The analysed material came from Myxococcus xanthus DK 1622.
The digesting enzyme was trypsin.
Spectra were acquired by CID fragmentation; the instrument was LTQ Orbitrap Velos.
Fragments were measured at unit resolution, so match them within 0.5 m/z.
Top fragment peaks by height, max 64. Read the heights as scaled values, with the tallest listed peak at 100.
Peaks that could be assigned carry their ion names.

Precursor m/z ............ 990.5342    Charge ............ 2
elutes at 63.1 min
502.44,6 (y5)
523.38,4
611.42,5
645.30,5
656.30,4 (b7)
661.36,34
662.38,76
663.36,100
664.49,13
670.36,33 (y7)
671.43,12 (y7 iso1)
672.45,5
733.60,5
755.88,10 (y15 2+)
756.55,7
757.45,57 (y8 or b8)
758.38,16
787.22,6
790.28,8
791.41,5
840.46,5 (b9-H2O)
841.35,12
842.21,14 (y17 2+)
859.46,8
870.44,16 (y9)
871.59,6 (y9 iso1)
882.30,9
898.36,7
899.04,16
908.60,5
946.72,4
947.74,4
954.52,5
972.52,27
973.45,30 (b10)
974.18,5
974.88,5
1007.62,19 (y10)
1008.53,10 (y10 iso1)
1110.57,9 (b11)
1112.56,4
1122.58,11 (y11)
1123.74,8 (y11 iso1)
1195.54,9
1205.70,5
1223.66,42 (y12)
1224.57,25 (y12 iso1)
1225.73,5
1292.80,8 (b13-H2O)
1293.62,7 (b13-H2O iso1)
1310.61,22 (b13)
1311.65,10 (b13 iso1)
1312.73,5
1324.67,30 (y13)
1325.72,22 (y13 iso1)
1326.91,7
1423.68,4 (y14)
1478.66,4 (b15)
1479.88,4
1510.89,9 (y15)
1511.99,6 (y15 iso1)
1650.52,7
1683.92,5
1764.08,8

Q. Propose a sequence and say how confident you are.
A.
- ALLGDSVTTDHISPAGNIAK - highly likely, 90%

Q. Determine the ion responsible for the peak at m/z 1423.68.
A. m/z: 1423.68 | Ion: y14 | Description: the last 14 residues (VTTDHISPAGNIAK), charge 1+

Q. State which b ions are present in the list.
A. b7, b10, b11, b13 and b15.

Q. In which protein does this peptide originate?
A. Aconitate hydratase (acnA, Q1DCK3), residues 683 to 702.

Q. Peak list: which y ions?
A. y5, y7, y9, y10, y11, y12, y13, y14, y15 and y17.